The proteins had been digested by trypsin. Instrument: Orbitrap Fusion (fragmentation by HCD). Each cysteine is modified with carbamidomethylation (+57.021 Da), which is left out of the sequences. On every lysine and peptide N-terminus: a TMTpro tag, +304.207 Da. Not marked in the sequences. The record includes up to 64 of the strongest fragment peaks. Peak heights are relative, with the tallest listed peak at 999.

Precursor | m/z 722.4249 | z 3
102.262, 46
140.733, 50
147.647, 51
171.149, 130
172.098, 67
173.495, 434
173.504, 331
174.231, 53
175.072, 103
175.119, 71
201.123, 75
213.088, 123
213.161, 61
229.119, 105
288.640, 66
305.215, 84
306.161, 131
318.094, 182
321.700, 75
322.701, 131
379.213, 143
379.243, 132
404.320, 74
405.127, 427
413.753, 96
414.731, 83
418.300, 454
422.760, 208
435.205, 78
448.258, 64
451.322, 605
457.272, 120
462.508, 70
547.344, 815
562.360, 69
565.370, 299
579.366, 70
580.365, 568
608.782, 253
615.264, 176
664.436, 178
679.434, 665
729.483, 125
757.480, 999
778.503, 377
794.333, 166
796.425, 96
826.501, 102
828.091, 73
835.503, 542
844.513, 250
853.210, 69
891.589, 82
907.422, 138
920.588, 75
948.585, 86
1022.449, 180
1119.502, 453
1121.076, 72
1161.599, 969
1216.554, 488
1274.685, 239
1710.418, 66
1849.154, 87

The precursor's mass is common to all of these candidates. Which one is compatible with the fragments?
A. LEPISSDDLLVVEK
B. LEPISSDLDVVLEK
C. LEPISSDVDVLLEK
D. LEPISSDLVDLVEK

A fits best. b and y ions matched: 11 for A, 8 for B, 6 for C and 7 for D.

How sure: 0.99
Interpreted peaks: 175.072 is SS internal; 201.123 is IS internal; 213.161 is LV internal; 229.119 is DL internal; 305.215 is intact tag; 318.094 is SDD internal; 405.127 is SSDD internal; 418.300 is b1; 451.322 is y1; 547.344 is b2; 562.360 is y2-18; 580.365 is y2; 615.264 is PISSDD internal; 679.434 is y3; 729.483 is a4; 757.480 is b4; 778.503 is y4; 826.501 is b5-18; 844.513 is b5; 891.589 is y5; 1161.599 is b8; 1274.685 is b9
Further peaks fit a co-eluting peptide: LFVGNLPPDITEEEMR, 3+, precursor 722.05. Ions: 175.119 is y1; 306.161 is y2; 435.205 is y3; 565.370 is b2; 664.436 is b3; 794.333 is y6; 835.503 is b5; 907.422 is y7; 948.585 is b6; 1022.449 is y8; 1119.502 is y9; 1216.554 is y10